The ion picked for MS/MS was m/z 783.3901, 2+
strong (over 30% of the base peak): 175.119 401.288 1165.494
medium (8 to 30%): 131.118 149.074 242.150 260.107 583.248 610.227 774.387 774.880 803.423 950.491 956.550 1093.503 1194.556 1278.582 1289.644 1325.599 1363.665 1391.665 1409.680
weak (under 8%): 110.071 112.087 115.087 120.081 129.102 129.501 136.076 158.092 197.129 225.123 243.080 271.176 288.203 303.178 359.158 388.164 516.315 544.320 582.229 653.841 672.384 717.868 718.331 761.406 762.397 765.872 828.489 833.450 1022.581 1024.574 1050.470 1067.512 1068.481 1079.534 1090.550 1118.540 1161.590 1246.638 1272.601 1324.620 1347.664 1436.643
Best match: MQQAEQALQDILR and a sodium ion in place of a proton (+21.982 Da), position not fixed by the fragments
P(correct): 0.90
Protein: Laminin subunit gamma-2 (LAMC2, Q13753); Residues: 653-665; Species: Homo sapiens
Peak assignments: b10 1165.494, y1 175.119, y3 401.288, b12 1391.665, a12 1363.665, precursor-NH3++ 774.880, LQ internal 242.150, precursor-H2O++ 774.387, b2 260.107, y8 956.550, b5 610.227, b11 1278.582, y11-NH3 1289.644, y10-NH3 1161.590, y2-NH3 271.176, y2 288.203, y1-NH3 158.092, y9-NH3 1090.550, b3 388.164, y7 828.489, Imm-R-NH3 112.087, b2-NH3 243.080, y4 516.315, a5 582.229, y12++ 717.868, y11++ 653.841, b9 1050.470

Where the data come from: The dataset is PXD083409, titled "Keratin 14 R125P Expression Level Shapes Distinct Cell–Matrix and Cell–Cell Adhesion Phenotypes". Species of origin: Homo sapiens. Conditions of this sample: material: integrin adhesion complexes from keratinocytes; time: 72 h culture; extract: DTBP-crosslinked integrin adhesion complex isolation, in-gel trypsin digestion. Protease for the digest: trypsin. Mass spectrometer used: Q Exactive HF.